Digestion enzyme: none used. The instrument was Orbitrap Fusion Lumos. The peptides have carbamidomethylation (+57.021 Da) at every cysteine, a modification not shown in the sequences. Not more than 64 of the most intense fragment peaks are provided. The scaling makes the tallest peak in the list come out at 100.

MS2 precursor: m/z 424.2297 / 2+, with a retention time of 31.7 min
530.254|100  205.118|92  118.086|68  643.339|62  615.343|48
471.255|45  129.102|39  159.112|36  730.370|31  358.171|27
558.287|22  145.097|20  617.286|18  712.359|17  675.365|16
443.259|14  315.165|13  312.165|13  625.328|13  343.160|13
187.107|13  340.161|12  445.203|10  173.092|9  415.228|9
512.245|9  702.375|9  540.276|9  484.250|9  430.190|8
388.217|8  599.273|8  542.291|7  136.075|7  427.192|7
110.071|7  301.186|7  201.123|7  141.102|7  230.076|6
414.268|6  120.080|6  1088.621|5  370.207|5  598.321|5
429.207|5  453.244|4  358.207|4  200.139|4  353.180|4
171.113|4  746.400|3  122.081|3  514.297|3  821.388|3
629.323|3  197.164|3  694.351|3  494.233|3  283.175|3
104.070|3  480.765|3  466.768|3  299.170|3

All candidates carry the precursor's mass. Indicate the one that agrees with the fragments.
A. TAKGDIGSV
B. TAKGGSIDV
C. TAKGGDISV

Best fit: C
Matched b and y ions by option: 9 for A, 9 for B and 11 for C.

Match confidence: firm, 99%
Peaks accounted for:
118.086 y1
145.097 a2
173.092 b2
187.107 y2-H2O
200.139 internal AK
201.123 internal IS
205.118 y2
230.076 internal GGD
283.175 b3-H2O
301.186 b3
343.160 internal GGDI
358.171 internal KGGD
358.207 b4
415.228 b5
512.245 b6-H2O
530.254 b6
615.343 a7
625.328 b7-H2O
643.339 b7
675.365 y7
702.375 a8
712.359 b8-H2O
730.370 b8
746.400 y8